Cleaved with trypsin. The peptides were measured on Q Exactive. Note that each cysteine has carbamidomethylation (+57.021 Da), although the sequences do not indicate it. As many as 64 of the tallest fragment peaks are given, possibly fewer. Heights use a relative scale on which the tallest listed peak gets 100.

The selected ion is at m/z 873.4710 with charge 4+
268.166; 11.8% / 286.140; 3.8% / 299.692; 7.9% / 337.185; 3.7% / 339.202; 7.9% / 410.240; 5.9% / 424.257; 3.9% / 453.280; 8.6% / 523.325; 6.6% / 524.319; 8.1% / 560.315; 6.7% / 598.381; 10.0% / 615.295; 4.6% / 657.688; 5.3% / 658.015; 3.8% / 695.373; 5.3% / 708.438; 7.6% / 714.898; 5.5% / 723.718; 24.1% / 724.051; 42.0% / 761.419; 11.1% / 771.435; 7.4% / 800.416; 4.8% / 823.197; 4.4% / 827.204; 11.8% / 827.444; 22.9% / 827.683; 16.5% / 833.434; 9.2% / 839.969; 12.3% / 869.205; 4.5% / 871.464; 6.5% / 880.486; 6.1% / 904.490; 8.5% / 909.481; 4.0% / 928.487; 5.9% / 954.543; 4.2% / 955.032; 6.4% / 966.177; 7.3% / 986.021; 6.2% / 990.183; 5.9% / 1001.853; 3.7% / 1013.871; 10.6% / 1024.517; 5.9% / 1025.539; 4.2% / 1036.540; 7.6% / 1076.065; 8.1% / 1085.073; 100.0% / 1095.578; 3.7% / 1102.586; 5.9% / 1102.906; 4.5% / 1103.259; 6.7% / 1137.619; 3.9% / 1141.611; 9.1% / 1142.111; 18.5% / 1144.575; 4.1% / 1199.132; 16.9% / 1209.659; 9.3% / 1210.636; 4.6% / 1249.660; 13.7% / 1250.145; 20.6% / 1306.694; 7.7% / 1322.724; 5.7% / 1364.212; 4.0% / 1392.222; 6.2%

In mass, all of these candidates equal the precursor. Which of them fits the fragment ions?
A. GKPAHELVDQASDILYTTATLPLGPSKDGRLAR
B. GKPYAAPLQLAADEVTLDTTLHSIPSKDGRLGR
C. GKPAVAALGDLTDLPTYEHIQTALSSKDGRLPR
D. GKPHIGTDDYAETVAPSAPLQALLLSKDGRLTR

Select C (GKPAVAALGDLTDLPTYEHIQTALSSKDGRLPR). Tally of matched b and y ions: 1 for A, 4 for B, 28 for C and 1 for D.

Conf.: almost certain, 99%
Fragment annotation:
mz,ion
1085.073,y19++
724.051,y19+++ 13C
723.718,y19+++
1142.111,y20++ 13C
1199.132,y21++
1249.660,y22++
839.969,y15++
268.166,int(PAV)
761.419,y20+++
598.381,y5
1209.659,b13
833.434,y22+++
1141.611,y20++
453.280,b5
904.490,y16++
524.319,b6
1076.065,y19-H2O++
339.202,int(PAVA)
299.692,y5++
708.438,b8
1036.540,y18++
771.435,y14++
966.177,y26+++
560.315,y15+++
523.325,int(PAVAAL)
986.021,y17++
1392.222,y25++
880.486,b10
410.240,int(PAVAA)
1102.586,y31+++
928.487,y25+++
1322.724,b14
714.898,y13++
657.688,y17+++
869.205,prec-NH3++++
909.481,y24+++
286.140,int(LGD)
337.185,b4-NH3